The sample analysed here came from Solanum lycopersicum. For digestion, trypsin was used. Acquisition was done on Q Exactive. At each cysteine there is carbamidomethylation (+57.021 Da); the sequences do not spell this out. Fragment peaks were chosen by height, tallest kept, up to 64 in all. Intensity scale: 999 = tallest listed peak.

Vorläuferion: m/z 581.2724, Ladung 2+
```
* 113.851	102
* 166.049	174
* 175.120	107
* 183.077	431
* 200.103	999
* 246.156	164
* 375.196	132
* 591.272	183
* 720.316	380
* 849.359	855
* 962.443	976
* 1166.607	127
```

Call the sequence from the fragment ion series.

The 2+ precursor at m/z 581.2724 corresponds to a neutral mass of 1160.530 Da.

With water plus a proton (19.018) as the starting point, the y ladder from the C-terminus reads:
y1 175.120: +156.102 = R
y2 246.156: +71.036 = A
y3 375.196: +129.040 = E
y5 591.272: +216.076 = maybe D + T, or E + S; order not shown
y6 720.316: +129.044 = E
y7 849.359: +129.043 = E
y8 962.443: +113.084 = L/I
Final y -> MH+: 199.09 = maybe A + Q; order not shown

So far the sequence reads <199.09>LEE<216.076>EAR, with masses in place of the unread parts. L = Leu or Ile.

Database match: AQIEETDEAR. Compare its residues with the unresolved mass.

AQ weighs 199.096, for the gap of 199.09.
TD weighs 216.075, for the gap of 216.076.
Total: 1160.531 Da calculated, 1160.530 Da from the precursor.

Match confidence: high, 99%
Explained peaks: 175.120 (y1) | 246.156 (y2) | 375.196 (y3) | 591.272 (y5) | 720.316 (y6) | 849.359 (y7) | 962.443 (y8) | 200.103 (b2) | 183.077 (b2-NH3)